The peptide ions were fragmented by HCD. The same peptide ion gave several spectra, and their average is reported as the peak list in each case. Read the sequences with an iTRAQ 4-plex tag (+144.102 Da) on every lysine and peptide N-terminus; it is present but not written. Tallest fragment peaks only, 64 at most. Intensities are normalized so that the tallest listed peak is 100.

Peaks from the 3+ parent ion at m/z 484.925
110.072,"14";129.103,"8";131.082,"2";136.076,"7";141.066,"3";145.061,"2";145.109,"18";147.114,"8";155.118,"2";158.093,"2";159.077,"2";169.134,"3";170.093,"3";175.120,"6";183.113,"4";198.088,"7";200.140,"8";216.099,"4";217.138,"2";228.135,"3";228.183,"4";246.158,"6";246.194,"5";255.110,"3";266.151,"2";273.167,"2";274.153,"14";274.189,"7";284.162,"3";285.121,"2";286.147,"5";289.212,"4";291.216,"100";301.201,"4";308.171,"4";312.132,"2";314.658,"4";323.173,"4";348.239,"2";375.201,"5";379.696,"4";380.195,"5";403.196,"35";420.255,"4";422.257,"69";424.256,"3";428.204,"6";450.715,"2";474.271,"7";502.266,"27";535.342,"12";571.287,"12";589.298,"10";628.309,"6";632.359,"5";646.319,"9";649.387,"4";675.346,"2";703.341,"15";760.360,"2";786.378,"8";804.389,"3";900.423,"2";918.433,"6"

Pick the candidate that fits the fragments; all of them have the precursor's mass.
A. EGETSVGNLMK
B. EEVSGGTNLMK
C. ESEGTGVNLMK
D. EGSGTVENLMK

The peptide is EEVSGGTNLMK (B). Matching the b and y ions to the spectrum gives 7 for A, 12 for B, 7 for C and 8 for D.

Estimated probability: 0.99
Ion assignments: 131.082 [internal GT-CO], 141.066 [internal GT-H2O], 145.061 [internal SG], 145.109 [whole tag], 159.077 [internal GT], 198.088 [internal TN-H2O], 200.140 [internal NL-CO], 216.099 [internal TN], 228.135 [internal NL], 246.158 [a1], 274.153 [b1], 274.189 [y1-NH3], 291.216 [y1], 375.201 [a2], 403.196 [b2], 422.257 [y2], 474.271 [a3], 502.266 [b3], 535.342 [y3], 571.287 [b4-H2O], 589.298 [b4], 628.309 [b5-H2O], 632.359 [y4-NH3], 646.319 [b5], 649.387 [y4], 675.346 [a6], 703.341 [b6], 786.378 [b7-H2O], 804.389 [b7], 900.423 [b8-H2O], 918.433 [b8]